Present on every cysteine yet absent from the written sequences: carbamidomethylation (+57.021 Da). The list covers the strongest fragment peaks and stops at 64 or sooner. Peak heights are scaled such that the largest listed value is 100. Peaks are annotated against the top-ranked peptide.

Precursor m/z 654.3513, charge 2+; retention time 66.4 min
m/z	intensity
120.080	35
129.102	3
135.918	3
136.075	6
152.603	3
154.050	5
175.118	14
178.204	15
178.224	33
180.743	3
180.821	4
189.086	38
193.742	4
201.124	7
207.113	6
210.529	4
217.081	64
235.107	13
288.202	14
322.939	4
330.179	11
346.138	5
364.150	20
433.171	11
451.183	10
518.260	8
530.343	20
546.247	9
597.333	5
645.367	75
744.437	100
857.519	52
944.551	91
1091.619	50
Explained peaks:
175.118: y1+ +R
288.202: y2+ +L
530.343: y3+ +K(+114.04)
645.367: y4+ +D
744.437: y5+ +V
857.519: y6+ +L
944.551: y7+ +S
1091.619: y8+ +F
217.081: b2+ +SE
364.150: b3+ +F
451.183: b4+ +S
346.138: b3-H2O+
433.171: b4-H2O+
189.086: a2+
201.124: SL internal
207.113: FS-CO internal
235.107: FS internal
120.080: imm(F)
Peptide: SEFSLVDK(+114.04)LR (prob. 99%)
PTMs: a diglycine remnant of ubiquitin on K8
Calculated monoisotopic mass: 1306.6881 Da
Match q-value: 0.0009
Precursor neutral mass: 1306.688 Da
Peptide ends: one end was not made by the enzyme
Order not shown by the fragments: S1-E2

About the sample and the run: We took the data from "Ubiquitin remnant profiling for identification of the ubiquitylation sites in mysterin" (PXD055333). The sample analysed here came from Homo sapiens. Experimental condition: strain: HEK293T; material: cells; genotype: mysterin RING finger mutant (H4014N) overexpression; extract: K-ε-GG ubiquitin remnant peptide enrichment. Proteolytic enzyme: trypsin. The instrument in this experiment was Orbitrap Fusion Lumos; ions were fragmented by HCD.